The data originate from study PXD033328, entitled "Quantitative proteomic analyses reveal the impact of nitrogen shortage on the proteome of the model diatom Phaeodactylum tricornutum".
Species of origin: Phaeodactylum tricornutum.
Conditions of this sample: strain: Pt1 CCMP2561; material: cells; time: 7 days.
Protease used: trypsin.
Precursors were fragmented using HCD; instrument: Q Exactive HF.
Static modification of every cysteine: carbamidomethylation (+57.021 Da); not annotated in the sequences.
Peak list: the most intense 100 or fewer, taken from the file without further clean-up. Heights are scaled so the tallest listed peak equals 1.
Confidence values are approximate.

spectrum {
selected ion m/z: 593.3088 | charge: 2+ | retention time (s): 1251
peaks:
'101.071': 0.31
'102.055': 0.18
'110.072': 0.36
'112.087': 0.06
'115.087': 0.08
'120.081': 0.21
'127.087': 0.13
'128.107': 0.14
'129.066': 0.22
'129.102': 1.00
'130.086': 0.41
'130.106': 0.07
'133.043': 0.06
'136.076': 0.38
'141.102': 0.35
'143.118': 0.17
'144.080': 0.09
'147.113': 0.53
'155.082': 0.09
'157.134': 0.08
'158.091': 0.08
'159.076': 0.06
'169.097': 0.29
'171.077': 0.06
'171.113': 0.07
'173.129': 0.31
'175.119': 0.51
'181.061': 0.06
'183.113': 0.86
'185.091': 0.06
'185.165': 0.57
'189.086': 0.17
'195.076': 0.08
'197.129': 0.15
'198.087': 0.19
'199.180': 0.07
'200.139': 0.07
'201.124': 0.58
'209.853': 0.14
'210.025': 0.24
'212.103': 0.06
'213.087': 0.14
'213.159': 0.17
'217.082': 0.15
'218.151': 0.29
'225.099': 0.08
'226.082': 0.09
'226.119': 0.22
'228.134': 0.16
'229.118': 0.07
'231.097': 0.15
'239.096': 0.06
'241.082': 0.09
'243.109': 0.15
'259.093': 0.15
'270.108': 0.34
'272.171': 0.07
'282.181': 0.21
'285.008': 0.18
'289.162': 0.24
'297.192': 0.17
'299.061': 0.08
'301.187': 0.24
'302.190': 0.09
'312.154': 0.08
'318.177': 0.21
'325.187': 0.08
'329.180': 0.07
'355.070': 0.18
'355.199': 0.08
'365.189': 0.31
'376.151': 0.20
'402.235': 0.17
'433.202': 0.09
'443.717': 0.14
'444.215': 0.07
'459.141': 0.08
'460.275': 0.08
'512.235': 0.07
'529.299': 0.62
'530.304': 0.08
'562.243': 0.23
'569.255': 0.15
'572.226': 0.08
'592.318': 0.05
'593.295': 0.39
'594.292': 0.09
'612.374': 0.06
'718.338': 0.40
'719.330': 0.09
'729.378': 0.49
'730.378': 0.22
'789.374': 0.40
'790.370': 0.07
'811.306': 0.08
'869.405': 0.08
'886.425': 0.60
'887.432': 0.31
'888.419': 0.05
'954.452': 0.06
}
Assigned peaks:
- y1 +K, 147.11
- y3 +GN, 318.18
- y4 +D, 433.20
- y5 +E, 562.24
- y7 +GV, 718.34
- y8 +A, 789.37
- y9 +P, 886.43
- y9^2, 443.72
- b2 +VT, 201.12
- y1-18, 129.10
- y1-17, 130.09
- y9-17, 869.41
- b2-18, 183.11
- b3-18, 282.18
- a2, 173.13
- internal PAG, 226.12
- internal AGV, 228.13
- internal VPAG, 325.19
- internal PAGVED, 569.26
- imm(E), 102.06
- y1-18 M+1, 130.11
- y9^2 M+1, 444.22
- y9 M+1, 887.43
ID: VTVPAGVEDGNK
Posterior probability: 99%
Other contenders: none close
Molecular formula: C50H84N14O19
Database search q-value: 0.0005
Protein's organism: Phaeodactylum tricornutum
Observed mass: 1184.603 Da